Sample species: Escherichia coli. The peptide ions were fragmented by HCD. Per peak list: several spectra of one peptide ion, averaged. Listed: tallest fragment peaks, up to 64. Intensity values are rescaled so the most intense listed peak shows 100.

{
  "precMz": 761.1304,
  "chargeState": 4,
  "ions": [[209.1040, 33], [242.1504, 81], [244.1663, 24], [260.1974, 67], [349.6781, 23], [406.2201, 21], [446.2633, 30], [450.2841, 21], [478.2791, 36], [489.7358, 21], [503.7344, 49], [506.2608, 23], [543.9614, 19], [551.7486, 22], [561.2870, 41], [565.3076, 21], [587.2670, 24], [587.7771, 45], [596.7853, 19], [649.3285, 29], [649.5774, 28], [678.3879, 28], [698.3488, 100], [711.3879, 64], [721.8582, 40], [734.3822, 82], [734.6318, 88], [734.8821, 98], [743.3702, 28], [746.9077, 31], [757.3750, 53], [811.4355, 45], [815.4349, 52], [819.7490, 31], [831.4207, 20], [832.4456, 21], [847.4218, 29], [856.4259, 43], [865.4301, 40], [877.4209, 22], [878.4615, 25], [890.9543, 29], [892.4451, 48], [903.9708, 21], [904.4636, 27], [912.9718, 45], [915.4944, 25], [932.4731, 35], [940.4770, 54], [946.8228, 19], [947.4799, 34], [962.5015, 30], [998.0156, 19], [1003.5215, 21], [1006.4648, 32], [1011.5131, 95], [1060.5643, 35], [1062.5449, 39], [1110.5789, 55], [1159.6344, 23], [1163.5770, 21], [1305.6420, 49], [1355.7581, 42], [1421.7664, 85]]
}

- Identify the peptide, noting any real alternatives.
  AAVVHS[Carbamyl]GGM[Oxidation]DEVSLHAPTIVAELHDGEIK - firm, 99%

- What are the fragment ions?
  698.3488: y6+
1011.5131: y9+
1421.7664: y13+
242.1504: b3+
260.1974: y2+
711.3879: y13++
1110.5789: y10+
940.4770: y8+
815.4349: y15++
811.4355: y7+
561.2870: y5+
478.2791: b5+
746.9077: y14++
446.2633: y4+
743.3702: y28++++
915.4944: y17++
349.6781: y6++
506.2608: y9++
450.2841: a5+
406.2201: y7++
1163.5770: b23-H2O++
543.9614: y15+++